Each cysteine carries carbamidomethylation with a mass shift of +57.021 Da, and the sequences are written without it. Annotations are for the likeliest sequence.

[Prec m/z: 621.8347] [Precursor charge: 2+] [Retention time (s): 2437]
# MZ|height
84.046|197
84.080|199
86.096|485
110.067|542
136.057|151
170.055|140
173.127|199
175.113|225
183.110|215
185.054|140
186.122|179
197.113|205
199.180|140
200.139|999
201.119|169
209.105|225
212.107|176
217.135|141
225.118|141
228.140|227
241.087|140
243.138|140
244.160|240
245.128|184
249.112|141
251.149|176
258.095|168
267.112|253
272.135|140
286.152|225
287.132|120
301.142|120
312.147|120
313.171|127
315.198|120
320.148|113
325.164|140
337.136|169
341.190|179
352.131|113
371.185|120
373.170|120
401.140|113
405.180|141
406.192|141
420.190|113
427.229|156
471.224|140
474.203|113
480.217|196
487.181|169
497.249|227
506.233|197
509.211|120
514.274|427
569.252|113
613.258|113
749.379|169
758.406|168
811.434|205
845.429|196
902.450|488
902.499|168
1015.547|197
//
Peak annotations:
y1: 175.113
y4: 514.274
y6: 758.406
y7: 845.429
y8: 902.450
y9: 1015.547
b2: 228.140
y2-NH3: 286.152
y4-NH3: 497.249
y6-NH3 2+: 371.185
a2: 200.139
immonium Q-NH3: 84.046
immonium L/I: 86.096
Suggested sequence: NLIGSMLPNQR
P(correct): 99%
Formula: C52H91N17O16S
Share of listed intensity explained: 33%
Measured neutral mass: 1241.655 Da

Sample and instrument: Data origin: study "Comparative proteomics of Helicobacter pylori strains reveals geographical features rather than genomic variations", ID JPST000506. The study profiles the whole proteomes of 7 Helicobacter pylori strains by LC-MS/MS. It searches the data against a non-redundant tryptic peptide database built from 52 sequenced H. pylori genomes, so that strains without a sequenced genome can also be analysed. Strains are clustered by proteome profile and compared with genome-based clustering, and phosphorylation sites are identified. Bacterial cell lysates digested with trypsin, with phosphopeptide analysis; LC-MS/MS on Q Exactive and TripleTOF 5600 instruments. Experimental condition: organism: Helicobacter pylori. Digested with trypsin.